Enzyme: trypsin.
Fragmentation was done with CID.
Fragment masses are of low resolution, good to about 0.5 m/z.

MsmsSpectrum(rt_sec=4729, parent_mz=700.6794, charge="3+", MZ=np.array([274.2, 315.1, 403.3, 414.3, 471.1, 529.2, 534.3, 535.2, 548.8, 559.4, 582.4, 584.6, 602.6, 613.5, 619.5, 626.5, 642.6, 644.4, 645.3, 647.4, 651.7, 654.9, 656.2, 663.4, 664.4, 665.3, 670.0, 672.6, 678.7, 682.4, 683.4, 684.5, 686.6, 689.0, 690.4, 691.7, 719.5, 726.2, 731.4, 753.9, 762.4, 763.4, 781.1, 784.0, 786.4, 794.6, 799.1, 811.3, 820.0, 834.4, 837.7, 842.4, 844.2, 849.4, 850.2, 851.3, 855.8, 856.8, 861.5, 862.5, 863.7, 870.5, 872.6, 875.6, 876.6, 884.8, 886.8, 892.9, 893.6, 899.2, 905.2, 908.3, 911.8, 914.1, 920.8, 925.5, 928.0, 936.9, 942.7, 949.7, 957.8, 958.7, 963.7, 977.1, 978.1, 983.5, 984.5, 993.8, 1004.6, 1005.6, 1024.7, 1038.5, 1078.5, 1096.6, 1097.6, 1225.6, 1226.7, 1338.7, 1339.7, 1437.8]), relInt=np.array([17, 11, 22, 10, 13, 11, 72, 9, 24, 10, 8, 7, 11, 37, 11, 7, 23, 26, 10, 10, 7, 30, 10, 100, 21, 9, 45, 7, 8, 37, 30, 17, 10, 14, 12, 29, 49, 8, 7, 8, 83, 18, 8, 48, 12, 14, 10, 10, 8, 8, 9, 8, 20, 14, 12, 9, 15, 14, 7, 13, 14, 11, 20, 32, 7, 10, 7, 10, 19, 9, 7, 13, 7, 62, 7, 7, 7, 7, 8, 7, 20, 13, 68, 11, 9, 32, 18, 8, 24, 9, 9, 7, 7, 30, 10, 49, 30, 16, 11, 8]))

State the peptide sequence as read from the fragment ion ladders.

The precursor ion at m/z 700.6794 carries charge 3+, so its neutral mass is 2099.016 Da.

The y-ion series, read from the C-terminus, with a start of 19.018 (water plus a proton):
y2 274.2: +255.2 = a mass that would fit R + V
y3 403.3: +129.1 = E
y4 534.3: +131.0 = M
y5 663.4: +129.1 = E
y6 762.4: +99.0 = V
y7 875.6: +113.2 = L/I
y8 1004.6: +129.0 = E
Spacing between the final y ion and MH+: 1095.4 = an unread stretch

b series from the N-terminal end, starting value H+ (1.007):
b? 315.1: +314.1 = a mass that would fit K/Q + W
b? 414.3: +99.2 = V
b? 529.2: +114.9 = D
b? 644.4: +115.2 = D
b? 870.5: +226.1 = a mass that would fit E + P, or L/I + L/I
b? 983.5: +113.0 = L/I
b? 1096.6: +113.1 = L/I
b? 1225.6: +129.0 = E
b? 1338.7: +113.1 = L/I
b? 1437.8: +99.1 = V

Together the steps give {314.1}VDD{226.1}LLELVEME{255.2}, with each open stretch written as its mass. I and L are not distinguished.

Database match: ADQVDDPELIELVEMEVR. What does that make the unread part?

314.1 Da is ADQ, whose residues add up to 314.123.
226.1 Da is PE, whose residues add up to 226.095.
255.2 Da is VR, whose residues add up to 255.170.
Peptide mass: 2099.009 Da (calculated).

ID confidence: 99%
Peak identities: 274.2 is y2; 315.1 is b3; 403.3 is y3; 414.3 is b4; 529.2 is b5; 534.3 is y4; 535.2 is y4 isotope; 548.8 is b10^2; 559.4 is y9^2; 613.5 is b11^2; 626.5 is b6-H2O; 644.4 is b6; 645.3 is b6 isotope; 663.4 is y5; 664.4 is y5 isotope; 670.0 is b12^2; 719.5 is b13^2; 762.4 is y6; 763.4 is y6 isotope; 784.0 is b14^2; 786.4 is y13^2; 842.4 is a8; 844.2 is y14^2; 849.4 is b15^2; 870.5 is b8; 875.6 is y7; 876.6 is y7 isotope; 893.6 is y15^2; 905.2 is b16-H2O^2; 914.1 is b16^2; 957.8 is y16^2; 963.7 is b17^2; 983.5 is b9; 984.5 is b9 isotope; 1004.6 is y8; 1005.6 is y8 isotope; 1078.5 is b10-H2O; 1096.6 is b10; 1097.6 is b10 isotope; 1225.6 is b11; 1226.7 is b11 isotope; 1338.7 is b12; 1339.7 is b12 isotope; 1437.8 is b13